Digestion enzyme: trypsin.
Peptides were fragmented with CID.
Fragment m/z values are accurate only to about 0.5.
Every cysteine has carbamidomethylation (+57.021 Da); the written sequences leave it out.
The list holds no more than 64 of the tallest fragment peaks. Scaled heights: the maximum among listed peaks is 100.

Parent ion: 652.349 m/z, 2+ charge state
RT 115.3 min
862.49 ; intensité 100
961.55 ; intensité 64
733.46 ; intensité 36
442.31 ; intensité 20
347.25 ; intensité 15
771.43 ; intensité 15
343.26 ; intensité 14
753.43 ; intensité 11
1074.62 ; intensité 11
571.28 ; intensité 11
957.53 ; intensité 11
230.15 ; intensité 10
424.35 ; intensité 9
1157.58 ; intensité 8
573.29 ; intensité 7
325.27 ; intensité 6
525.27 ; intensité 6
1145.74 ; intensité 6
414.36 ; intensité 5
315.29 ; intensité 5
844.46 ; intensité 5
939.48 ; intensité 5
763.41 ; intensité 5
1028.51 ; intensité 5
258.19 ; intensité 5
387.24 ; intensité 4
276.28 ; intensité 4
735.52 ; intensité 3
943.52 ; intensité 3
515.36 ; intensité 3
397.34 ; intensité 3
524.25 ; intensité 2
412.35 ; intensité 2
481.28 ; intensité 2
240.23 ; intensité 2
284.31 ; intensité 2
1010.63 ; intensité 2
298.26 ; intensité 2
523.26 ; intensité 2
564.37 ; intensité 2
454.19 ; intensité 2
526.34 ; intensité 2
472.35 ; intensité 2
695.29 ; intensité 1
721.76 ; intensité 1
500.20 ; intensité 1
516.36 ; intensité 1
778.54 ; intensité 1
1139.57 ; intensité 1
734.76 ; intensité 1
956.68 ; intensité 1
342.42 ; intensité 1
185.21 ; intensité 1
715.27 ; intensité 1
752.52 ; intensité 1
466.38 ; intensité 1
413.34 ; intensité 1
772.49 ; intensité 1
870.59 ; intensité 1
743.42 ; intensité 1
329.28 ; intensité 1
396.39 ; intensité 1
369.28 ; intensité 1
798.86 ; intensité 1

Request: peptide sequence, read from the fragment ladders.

Neutral precursor mass: 1302.683 Da, from m/z 652.349 at charge 2+.

The y series goes from the C-terminus, and its starting value is water plus a proton (19.018):
y2 276.28: +257.26 = a gap that fits A + W, or C(+57.02) + P, or E + K/Q, or R + T (order open)
y3 347.25: +70.97 = A
y(n) 733.46: +386.21 = an unread stretch
y(n) 862.49: +129.03 = E
y(n) 961.55: +99.06 = V
y(n) 1074.62: +113.07 = L/I
y(n) 1145.74: +71.12 = A
What remains between the final y ion and the whole peptide (MH+)? 157.95 = a gap that fits A + S, or G + T (order open)

Beginning at a proton (1.007), read the b ions from the N-terminus:
b(n) 230.15: +229.14 = a gap that fits D + N, or K/Q + T (order open)
b(n) 343.26: +113.11 = L/I
b(n) 442.31: +99.05 = V
b(n) 571.28: +128.97 = E
b(n) 771.43: +200.15 = a gap that fits A + E, or L/I + S, or T + V (order open)
b(n) 957.53: +186.10 = W
b(n) 1028.51: +70.98 = A
b(n) 1157.58: +129.07 = E
From the last b ion up to MH+ less water: 128.10 = K/Q

What the steps support is <gap 157.95>ALVE<gap 200.15>WAE(K/Q); they leave the rest open. Leu and Ile weigh the same, so both are written L.

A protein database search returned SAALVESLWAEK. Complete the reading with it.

- SA: calculated 158.069, observed 157.95
- SL: calculated 200.116, observed 200.15
Its calculated mass is 1302.682 Da, and the precursor gives 1302.683.

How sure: confident, 99%
Ions assigned: b3 (230.15) | y2-18 (258.19) | y2 (276.28) | a4 (315.29) | b4-18 (325.27) | b4 (343.26) | y3 (347.25) | a5 (414.36) | b5-18 (424.35) | b5 (442.31) | y8(2+) (481.28) | y4-18 (515.36) | b6 (571.28) | y10(2+) (573.29) | y6 (733.46) | b8-18 (753.43) | b8 (771.43) | b8 isotope (772.49) | y7-18 (844.46) | y7 (862.49) | b9-18 (939.48) | y8-18 (943.52) | b9 (957.53) | y8 (961.55) | b10 (1028.51) | y9 (1074.62) | y10 (1145.74) | b11 (1157.58)